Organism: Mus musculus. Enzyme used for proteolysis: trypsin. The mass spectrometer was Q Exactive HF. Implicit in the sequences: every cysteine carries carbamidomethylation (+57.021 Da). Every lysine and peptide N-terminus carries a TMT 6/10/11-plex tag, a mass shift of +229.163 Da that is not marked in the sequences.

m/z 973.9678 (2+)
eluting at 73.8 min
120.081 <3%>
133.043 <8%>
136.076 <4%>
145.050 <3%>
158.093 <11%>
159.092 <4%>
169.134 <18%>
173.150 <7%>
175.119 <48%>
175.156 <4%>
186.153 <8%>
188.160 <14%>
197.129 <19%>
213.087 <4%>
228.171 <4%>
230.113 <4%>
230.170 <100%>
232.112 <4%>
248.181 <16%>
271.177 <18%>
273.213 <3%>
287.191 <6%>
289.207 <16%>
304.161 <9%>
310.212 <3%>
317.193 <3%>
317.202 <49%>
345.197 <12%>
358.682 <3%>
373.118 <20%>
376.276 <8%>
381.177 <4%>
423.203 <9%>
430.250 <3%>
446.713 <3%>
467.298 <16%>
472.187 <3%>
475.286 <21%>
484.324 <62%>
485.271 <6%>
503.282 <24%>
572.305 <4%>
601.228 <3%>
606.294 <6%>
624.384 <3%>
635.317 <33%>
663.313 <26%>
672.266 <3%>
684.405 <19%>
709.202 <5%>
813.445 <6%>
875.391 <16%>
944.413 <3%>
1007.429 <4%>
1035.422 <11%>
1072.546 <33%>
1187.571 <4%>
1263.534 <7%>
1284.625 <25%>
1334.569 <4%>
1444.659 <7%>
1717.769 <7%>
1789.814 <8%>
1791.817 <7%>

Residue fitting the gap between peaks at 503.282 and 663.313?
The gap is 160.031, which matches cysteine (C) with carbamidomethylation, residue mass 160.031.

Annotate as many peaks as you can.
y1+ +R = 175.119; y4+ +PVI = 484.324; y6+ +AE = 684.405; y7+ +E = 813.445; y9+ +CV = 1072.546; y10+ +D = 1187.571; y11+ +P = 1284.625; y12+ +C = 1444.659; b1+ +S = 317.202; b2+ +W = 503.282; b3+ +C = 663.313; b5+ +PD = 875.391; b6+ +C = 1035.422; b8+ +VE = 1263.534; b9+ +A = 1334.569; y1-NH3+ = 158.093; y2-NH3+ = 271.177; y4-NH3+ = 467.298; b2-H2O+ = 485.271; a1+ = 289.207; a2+ = 475.286; a3+ = 635.317; a6+ = 1007.429; int PV-CO = 169.134; int PV = 197.129; int PD = 213.087; int PVI = 310.212; int CPD = 373.118; int PDCV = 472.187; int PDCVE = 601.228; int PDCVEA = 672.266; immonium C(cam) = 133.043; immonium W = 159.092; cleaved tag = 230.170

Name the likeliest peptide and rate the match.
SWCPDCVEAEPVIR (confident)